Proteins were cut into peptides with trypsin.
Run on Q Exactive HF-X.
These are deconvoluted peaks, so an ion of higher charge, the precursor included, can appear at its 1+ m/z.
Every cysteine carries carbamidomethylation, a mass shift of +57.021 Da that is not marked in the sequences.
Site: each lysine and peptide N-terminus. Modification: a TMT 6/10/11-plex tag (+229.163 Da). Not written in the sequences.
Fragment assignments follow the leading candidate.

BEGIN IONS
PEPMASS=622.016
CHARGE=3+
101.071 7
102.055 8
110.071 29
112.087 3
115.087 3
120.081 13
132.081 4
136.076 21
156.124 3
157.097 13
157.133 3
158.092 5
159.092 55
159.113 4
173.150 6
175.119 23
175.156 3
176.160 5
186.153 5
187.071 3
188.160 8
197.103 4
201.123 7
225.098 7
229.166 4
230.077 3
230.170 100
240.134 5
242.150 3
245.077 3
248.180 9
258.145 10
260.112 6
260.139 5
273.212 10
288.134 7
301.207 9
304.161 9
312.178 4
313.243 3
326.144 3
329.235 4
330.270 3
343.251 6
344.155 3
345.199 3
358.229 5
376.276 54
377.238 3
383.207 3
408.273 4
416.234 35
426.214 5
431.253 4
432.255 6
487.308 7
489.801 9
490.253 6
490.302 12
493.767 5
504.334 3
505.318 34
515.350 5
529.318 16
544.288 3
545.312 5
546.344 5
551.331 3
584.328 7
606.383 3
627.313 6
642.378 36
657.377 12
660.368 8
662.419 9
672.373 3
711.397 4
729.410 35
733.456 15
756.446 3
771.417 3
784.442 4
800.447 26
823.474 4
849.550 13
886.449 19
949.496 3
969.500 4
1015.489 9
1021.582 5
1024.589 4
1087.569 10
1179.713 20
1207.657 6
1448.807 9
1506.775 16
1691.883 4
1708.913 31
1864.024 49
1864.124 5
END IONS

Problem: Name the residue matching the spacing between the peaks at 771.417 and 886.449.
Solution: Delta = 115.032; match: aspartate (D) (residue mass 115.027).

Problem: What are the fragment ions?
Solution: y1 +K = 376.276, y5 = 849.550, y6++ +E = 489.801, y8 +ND = 1207.657, y10 +LQ = 1448.807, b1 +A = 301.207, b2 +D = 416.234, b3 +L = 529.318, b4 +Q = 657.377, b5 +N = 771.417, b6 +D = 886.449, b7 +E = 1015.489, y2-NH3 = 515.350, y3-NH3 = 662.419, y4-NH3 = 733.456, a1 = 273.212, parent = 1864.024, imm(Q) = 101.071, imm(E) = 102.055, imm(R-NH3) = 112.087, imm(F) = 120.081, whole tag = 230.170

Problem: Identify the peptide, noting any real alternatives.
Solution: ADLQNDEVAFRK
Confidence: almost certain

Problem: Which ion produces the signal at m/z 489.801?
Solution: The peak at m/z 489.801 is y6++: the last 6 residues (EVAFRK), charge 2+.

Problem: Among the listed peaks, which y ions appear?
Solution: y1, y5, y6, y8 and y10.